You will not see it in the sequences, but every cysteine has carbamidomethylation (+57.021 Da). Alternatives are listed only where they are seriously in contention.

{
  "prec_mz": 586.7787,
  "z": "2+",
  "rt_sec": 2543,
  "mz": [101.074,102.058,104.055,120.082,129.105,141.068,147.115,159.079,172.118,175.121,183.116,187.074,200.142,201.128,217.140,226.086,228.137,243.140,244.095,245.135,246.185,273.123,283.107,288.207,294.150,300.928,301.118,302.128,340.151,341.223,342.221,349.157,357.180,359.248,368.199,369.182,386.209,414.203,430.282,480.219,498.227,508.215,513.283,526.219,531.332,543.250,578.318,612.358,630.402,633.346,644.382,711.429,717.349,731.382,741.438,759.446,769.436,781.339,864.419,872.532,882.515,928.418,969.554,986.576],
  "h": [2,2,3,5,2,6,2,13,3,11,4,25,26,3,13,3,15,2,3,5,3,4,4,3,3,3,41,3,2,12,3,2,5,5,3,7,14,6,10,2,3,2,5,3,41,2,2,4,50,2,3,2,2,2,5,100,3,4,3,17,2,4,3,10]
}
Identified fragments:
147.115 → y1 +K
294.150 → y2 +M(+15.99)
781.339 → y7
928.418 → y8 +F
245.135 → b2 +ML
717.349 → y7-CH4SO
864.419 → y8-CH4SO
217.140 → a2
104.055 → imm(M)
120.082 → imm(F)
Putative peptide: MLFSGEDVM(+15.99)K
Confidence: fairly confident, 90%
Chemical formula: C50H81N11O17S2
Precursor error: +14.9 ppm
Matched intensity: 8%
Cleavages seen: 4 of 9
Residues the ladder does not order: M1-L2, S4-V8
Likely co-fragmented peptide: GENIEVTAAIR, 2+, precursor 586.83. Ions: y1 175.121, b2 187.074, y2 288.207, b3 301.118, b4 414.203, y4 430.282, y5 531.332, b5 543.250, y6 630.402, y7 759.446, y8 872.532, y9 986.576

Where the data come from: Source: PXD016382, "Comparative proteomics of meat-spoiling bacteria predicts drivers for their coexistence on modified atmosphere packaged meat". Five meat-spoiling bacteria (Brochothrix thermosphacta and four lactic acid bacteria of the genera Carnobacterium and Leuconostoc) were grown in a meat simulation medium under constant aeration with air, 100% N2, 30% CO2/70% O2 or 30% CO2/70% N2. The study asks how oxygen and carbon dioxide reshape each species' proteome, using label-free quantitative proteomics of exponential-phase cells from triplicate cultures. The digest was prepared with trypsin. Instrument and fragmentation method: Q Exactive HF-X, HCD.